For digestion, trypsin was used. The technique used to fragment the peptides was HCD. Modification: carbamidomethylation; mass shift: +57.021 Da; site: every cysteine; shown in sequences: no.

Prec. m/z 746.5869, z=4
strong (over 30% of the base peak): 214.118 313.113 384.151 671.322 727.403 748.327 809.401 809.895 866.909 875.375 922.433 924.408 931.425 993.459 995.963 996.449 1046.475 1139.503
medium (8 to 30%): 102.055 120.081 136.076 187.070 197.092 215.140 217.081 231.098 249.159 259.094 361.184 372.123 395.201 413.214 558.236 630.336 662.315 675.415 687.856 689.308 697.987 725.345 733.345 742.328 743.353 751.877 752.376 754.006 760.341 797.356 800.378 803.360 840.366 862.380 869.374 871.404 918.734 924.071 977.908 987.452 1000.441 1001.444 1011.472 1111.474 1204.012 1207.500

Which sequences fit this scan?
VNFSEEGETEEDDQDSSHSSVTTVKAR, firm, 99%

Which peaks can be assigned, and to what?
| m/z | ion |
|---|---|
| 102.055 | E immonium |
| 120.081 | F immonium |
| 197.092 | b2-NH3 |
| 214.118 | b2 |
| 361.184 | b3 |
| 630.336 | y12++ |
| 675.415 | y6 |
| 687.856 | y13++ |
| 697.987 | y19+++ |
| 742.328 | parent-NH3++++ |
| 751.877 | y14++ |
| 752.376 | y14++ isotope |
| 800.378 | y15-H2O++ |
| 809.401 | y15++ |
| 809.895 | y15++ isotope |
| 866.909 | y16++ |
| 922.433 | y17-H2O++ |
| 924.071 | y25+++ |
| 924.408 | y25+++ isotope |
| 931.425 | y17++ |
| 987.452 | y18-NH3++ |
| 995.963 | y18++ |
| 1046.475 | y19++ |
| 1139.503 | y21++ |
| 1204.012 | y22++ |